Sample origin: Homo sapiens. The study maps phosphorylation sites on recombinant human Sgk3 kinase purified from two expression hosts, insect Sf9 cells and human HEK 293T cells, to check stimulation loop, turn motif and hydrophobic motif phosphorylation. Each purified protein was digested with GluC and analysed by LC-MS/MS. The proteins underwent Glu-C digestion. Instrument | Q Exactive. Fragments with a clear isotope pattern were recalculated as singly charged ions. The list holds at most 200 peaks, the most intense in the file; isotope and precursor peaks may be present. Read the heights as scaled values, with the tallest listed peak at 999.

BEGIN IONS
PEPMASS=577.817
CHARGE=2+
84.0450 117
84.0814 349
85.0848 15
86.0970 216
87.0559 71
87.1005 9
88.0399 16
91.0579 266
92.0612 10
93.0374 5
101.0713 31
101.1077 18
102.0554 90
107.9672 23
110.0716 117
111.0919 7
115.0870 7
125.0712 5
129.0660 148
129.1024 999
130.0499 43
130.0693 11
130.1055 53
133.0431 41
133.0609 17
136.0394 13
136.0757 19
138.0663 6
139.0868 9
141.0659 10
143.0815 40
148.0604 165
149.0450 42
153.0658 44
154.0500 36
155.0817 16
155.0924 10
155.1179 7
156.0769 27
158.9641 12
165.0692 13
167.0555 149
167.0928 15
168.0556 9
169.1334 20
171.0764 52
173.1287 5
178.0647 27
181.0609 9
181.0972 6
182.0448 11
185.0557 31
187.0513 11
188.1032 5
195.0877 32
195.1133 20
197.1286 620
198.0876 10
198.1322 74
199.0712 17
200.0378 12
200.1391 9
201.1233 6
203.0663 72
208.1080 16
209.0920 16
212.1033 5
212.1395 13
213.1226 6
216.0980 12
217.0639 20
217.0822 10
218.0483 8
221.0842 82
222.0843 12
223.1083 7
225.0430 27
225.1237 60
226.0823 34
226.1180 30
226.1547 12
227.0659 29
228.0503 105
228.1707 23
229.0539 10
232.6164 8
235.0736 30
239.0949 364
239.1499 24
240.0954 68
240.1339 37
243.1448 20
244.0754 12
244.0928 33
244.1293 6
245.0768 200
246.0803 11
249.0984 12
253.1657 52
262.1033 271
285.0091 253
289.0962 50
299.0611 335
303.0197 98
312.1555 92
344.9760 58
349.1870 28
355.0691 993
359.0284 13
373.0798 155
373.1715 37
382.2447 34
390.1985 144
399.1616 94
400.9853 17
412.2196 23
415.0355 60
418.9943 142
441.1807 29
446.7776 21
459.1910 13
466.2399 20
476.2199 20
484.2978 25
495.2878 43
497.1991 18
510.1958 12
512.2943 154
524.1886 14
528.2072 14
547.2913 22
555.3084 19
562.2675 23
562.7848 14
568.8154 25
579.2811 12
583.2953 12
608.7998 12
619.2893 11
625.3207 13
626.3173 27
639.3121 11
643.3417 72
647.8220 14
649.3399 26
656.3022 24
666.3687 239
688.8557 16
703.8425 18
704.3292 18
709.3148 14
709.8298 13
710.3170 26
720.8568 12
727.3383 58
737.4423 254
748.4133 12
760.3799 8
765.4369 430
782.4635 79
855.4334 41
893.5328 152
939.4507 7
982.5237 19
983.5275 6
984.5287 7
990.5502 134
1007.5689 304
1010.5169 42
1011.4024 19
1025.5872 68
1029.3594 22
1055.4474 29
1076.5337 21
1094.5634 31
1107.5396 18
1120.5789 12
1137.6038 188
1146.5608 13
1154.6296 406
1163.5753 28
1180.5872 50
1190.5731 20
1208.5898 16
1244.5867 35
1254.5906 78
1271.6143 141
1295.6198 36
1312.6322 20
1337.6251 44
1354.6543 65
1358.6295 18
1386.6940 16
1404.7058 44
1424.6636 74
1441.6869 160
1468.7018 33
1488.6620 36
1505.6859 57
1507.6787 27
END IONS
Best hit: LRQNPGVKNE, probability 99%
Modified residues: none
Monoisotopic mass: 1153.6204 Da
Matched intensity: 32%
Protein match: Protein transport protein Sec16A (SEC16A, O15027)
Organism: Homo sapiens
Measured neutral mass: 1153.619 Da
Peaks accounted for: 84.0450 (imm. E-H2O), 84.0814 (imm. K-NH3), 85.0848 (imm. K-NH3 iso1), 86.0970 (imm. L/I), 87.0559 (imm. N), 87.1005 (imm. L/I iso1), 101.0713 (imm. Q), 101.1077 (imm. K), 102.0554 (imm. E), 130.0499 (y_1-H2O), 148.0604 (y_1), 244.0928 (y_2-H2O), 245.0768 (y_2-NH3), 246.0803 (y_2-NH3 iso1), 253.1657 (b_2-NH3), 262.1033 (y_2), 373.1715 (y_3-NH3), 382.2447 (internal PGVK), 390.1985 (y_3), 484.2978 (a_4), 495.2878 (b_9-H2O^2+), 512.2943 (b_4), 568.8154 (precursor-H2O^2+), 626.3173 (y_6-NH3), 643.3417 (y_6), 649.3399 (b_6-NH3), 666.3687 (b_6), 737.4423 (a_7), 748.4133 (b_7-NH3), 765.4369 (b_7), 893.5328 (b_8), 990.5502 (b_9-NH3), 1007.5689 (b_9), 1154.6296 (precursor)